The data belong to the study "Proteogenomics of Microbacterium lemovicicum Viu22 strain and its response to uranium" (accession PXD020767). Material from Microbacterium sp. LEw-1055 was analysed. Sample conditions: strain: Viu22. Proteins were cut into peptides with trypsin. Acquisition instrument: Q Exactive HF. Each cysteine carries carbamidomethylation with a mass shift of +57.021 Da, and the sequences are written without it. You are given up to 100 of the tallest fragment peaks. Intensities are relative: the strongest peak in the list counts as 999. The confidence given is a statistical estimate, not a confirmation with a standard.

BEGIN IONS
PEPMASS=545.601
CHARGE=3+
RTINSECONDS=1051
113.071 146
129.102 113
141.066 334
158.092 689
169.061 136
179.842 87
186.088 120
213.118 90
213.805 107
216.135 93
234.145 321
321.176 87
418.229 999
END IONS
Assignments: y2 +SK at 234.145, y3 +S at 321.176, y4 +P at 418.229, b2 +NA at 186.088, y1-H2O at 129.102, y2-H2O at 216.135, b2-NH3 at 169.061, a2 at 158.092
Ranked matches:
1. NANSAHHDSVALPSSK [0.90]
Mods: none
Formula: C67H107N23O25
Monoisotopic mass: 1633.7808 Da
Intensity explained: 77%
Bonds covered: 4 of 15
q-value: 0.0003